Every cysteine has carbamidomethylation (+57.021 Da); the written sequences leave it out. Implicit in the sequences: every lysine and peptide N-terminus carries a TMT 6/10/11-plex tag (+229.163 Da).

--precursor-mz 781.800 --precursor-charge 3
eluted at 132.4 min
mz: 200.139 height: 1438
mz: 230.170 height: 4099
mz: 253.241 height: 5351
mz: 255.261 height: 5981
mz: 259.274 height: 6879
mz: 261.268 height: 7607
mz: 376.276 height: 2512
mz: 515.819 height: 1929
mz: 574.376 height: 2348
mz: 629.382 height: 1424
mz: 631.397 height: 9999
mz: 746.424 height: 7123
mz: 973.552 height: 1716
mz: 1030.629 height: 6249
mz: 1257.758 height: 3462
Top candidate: KGTLGDININIDGPTK
Assignment confidence: 90%
Modified residues: only the fixed ones
Calculated mass: 2342.3778 Da
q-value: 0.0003
Protein match: Filamin (MGAL_10B076693, A0A8B6H907)
Protein positions: 106-121
Order taken from the database: K1-D6, I7-N8, N10-I11, P14-T15
Assignments: tag ion 230.170, y1 376.276, b6++ 515.819, y3 574.376, b8++ 629.382, y4 631.397, y5 746.424, y7 973.552, b6 1030.629, b8 1257.758

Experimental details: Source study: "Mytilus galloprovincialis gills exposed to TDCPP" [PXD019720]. The sample was taken from Mytilus galloprovincialis. Sample details: run type: fraction series; material: gills; mixed conditions: control, solvent control (acetone) and TDCPP 10 µg/L at 7 and 28 days; extract: high pH reversed-phase peptide fraction; fraction: fraction 6. Proteolysis was carried out with trypsin. Mass spectrometer used: LTQ Orbitrap Elite.